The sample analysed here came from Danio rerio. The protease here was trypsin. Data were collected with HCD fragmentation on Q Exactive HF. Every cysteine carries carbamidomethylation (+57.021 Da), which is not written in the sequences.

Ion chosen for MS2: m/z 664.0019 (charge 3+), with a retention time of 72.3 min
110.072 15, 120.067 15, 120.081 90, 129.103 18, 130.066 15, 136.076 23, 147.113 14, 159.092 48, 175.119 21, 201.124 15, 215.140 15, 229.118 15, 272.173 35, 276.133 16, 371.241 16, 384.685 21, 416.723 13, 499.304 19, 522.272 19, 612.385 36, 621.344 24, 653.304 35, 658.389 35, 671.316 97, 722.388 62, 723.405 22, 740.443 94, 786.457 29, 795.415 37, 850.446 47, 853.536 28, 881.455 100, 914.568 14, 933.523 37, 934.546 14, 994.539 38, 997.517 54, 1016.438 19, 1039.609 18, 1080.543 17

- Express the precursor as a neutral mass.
  That works out to 1988.984 Da: (m/z − 1.00728) × 3.

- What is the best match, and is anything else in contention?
  * ECLNTVSM[Oxidation]WIQLQVPR (prob. 99%)

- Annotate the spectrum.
  175.119: y1
272.173: y2
371.241: y3
499.304: y4
612.385: y5
740.443: y6
853.536: y7
1039.609: y8
159.092: immonium W
Likely interfering peptide: HFEVSAPLIFQTVM[Oxidation]ISR/3 at m/z 664.35, with y4 522.272, y5 621.344, b6 671.316, y6 722.388, y7 850.446, b8 881.455, b9 994.539, y8 997.517